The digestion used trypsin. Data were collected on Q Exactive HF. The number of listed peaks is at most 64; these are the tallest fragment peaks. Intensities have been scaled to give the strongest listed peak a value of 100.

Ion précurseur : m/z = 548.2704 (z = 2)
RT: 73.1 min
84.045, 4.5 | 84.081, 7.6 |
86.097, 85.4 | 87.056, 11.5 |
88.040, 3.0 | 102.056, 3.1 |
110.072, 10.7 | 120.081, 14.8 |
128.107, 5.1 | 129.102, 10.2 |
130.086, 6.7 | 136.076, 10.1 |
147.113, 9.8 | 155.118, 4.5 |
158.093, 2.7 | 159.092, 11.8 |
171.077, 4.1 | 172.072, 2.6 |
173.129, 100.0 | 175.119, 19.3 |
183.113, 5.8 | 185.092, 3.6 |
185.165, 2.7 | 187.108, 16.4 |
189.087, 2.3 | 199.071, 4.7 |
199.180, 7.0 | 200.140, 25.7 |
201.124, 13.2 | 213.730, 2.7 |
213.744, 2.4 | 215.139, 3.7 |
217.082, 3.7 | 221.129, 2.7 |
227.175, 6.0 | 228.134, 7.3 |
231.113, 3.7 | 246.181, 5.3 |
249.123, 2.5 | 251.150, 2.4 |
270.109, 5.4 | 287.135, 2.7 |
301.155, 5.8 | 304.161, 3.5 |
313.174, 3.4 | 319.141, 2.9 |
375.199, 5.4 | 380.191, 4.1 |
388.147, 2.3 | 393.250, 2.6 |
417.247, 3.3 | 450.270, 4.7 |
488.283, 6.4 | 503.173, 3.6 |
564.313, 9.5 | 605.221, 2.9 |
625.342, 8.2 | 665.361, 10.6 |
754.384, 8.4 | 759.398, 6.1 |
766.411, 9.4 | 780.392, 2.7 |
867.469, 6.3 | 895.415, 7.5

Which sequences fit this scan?
SLDDTNGFVK
Confidence: 0.99

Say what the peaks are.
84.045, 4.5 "?" | 84.081, 7.6 "K-NH3 immonium" |
86.097, 85.4 "L/I immonium" | 87.056, 11.5 "N immonium" |
88.040, 3.0 "D immonium" | 102.056, 3.1 "?" |
110.072, 10.7 "?" | 120.081, 14.8 "F immonium" |
128.107, 5.1 "?" | 129.102, 10.2 "y1-H2O" |
130.086, 6.7 "y1-NH3" | 136.076, 10.1 "?" |
147.113, 9.8 "y1" | 155.118, 4.5 "?" |
158.093, 2.7 "?" | 159.092, 11.8 "?" |
171.077, 4.1 "?" | 172.072, 2.6 "NG internal" |
173.129, 100.0 "a2" | 175.119, 19.3 "?" |
183.113, 5.8 "b2-H2O" | 185.092, 3.6 "?" |
185.165, 2.7 "?" | 187.108, 16.4 "?" |
189.087, 2.3 "DT-CO internal" | 199.071, 4.7 "DT-H2O internal" |
199.180, 7.0 "?" | 200.140, 25.7 "?" |
201.124, 13.2 "b2" | 213.730, 2.7 "?" |
213.744, 2.4 "?" | 215.139, 3.7 "?" |
217.082, 3.7 "DT internal" | 221.129, 2.7 "?" |
227.175, 6.0 "?" | 228.134, 7.3 "?" |
231.113, 3.7 "?" | 246.181, 5.3 "y2" |
249.123, 2.5 "?" | 251.150, 2.4 "?" |
270.109, 5.4 "?" | 287.135, 2.7 "?" |
301.155, 5.8 "?" | 304.161, 3.5 "?" |
313.174, 3.4 "?" | 319.141, 2.9 "NGF internal" |
375.199, 5.4 "?" | 380.191, 4.1 "?" |
388.147, 2.3 "DTNG internal" | 393.250, 2.6 "y3" |
417.247, 3.3 "?" | 450.270, 4.7 "y4" |
488.283, 6.4 "?" | 503.173, 3.6 "?" |
564.313, 9.5 "y5" | 605.221, 2.9 "?" |
625.342, 8.2 "?" | 665.361, 10.6 "y6" |
754.384, 8.4 "?" | 759.398, 6.1 "?" |
766.411, 9.4 "?" | 780.392, 2.7 "y7" |
867.469, 6.3 "?" | 895.415, 7.5 "y8"